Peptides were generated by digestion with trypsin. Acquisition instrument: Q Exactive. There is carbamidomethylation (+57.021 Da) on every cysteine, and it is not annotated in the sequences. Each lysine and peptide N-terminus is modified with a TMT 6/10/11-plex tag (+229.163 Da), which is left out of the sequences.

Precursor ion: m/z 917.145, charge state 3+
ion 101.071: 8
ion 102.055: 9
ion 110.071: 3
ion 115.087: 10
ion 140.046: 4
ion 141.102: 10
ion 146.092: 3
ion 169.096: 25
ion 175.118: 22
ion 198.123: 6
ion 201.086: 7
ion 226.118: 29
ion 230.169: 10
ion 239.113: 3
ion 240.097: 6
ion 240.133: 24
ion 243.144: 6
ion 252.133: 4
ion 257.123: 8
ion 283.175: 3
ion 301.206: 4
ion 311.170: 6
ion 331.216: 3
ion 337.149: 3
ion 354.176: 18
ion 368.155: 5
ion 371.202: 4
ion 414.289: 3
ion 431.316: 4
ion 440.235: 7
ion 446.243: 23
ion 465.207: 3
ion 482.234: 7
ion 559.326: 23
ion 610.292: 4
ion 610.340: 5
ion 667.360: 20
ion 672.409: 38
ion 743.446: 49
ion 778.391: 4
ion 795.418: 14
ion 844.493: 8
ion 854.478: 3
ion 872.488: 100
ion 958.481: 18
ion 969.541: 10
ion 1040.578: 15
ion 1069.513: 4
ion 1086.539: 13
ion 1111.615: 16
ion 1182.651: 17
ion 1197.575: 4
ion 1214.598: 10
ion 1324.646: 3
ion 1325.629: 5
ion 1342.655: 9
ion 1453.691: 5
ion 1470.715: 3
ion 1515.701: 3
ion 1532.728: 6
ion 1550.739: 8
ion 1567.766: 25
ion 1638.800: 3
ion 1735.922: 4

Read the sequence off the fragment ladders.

A precursor at m/z 917.145 with charge 3+ means a neutral mass of 2748.413 Da.

Reading from the C-terminal end, the y series starts at water plus a proton (19.018):
y1 175.118: +156.100 = R
y3 440.235: +265.117 = tentatively H + Q, order unknown
y5 610.340: +170.105 = tentatively A + V, or G + L/I, order unknown
y6 667.360: +57.020 = G
y7 795.418: +128.058 = Q
y8 958.481: +163.063 = Y
y9 1086.539: +128.058 = Q
y10 1214.598: +128.059 = Q
y11 1342.655: +128.057 = Q
y12 1470.715: +128.060 = Q
y13 1567.766: +97.051 = P
y14 1638.800: +71.034 = A
Gap between the last y ion and the whole peptide (MH+): 1110.62 = an unread stretch

Series: b; read from: N-terminus; start: a proton (1.007):
b1 331.216: +330.209 = T with the terminal +229.16
b2 446.243: +115.027 = D
b3 559.326: +113.083 = L/I
b4 672.409: +113.083 = L/I
b5 743.446: +71.037 = A
b6 872.488: +129.042 = E
b7 969.541: +97.053 = P
b8 1040.578: +71.037 = A
b9 1111.615: +71.037 = A
b10 1182.651: +71.036 = A

Together the steps give TDLLAEPAAAPQQQQYQG{170.105}{265.117}R, with each open stretch written as its mass. Each L may be isoleucine.

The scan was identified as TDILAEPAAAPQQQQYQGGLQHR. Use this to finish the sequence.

Gap 170.105 -> GL (170.106)
Gap 265.117 -> QH (265.117)
Calculated mass 2748.415 Da; observed 2748.413 Da.

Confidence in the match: 99%
Matched peaks: imm(Q) (101.071), imm(E) (102.055), imm(H) (110.071), int(PA-CO) (141.102), int(PA) (169.096), y1 (175.118), int(PQ-CO) (198.123), int(AE) (201.086), int(PQ) (226.118), intact tag (230.169), int(PAA) (240.133), int(QQ) (257.123), int(PAAA) (311.170), b1 (331.216), int(PQQ) (354.176), y3 (440.235), b2 (446.243), int(PQQQ) (482.234), b3 (559.326), int(PQQQQ) (610.292), y5 (610.340), y6 (667.360), b4 (672.409), b5 (743.446), y7-NH3 (778.391), y7 (795.418), a6 (844.493), b6-H2O (854.478), b6 (872.488), y8 (958.481), b7 (969.541), b8 (1040.578), y9-NH3 (1069.513), y9 (1086.539), b9 (1111.615), b10 (1182.651), y10-NH3 (1197.575), y10 (1214.598), y11-NH3 (1325.629), y11 (1342.655), y12-NH3 (1453.691), y12 (1470.715), y13-NH3 (1550.739), y13 (1567.766), y14 (1638.800)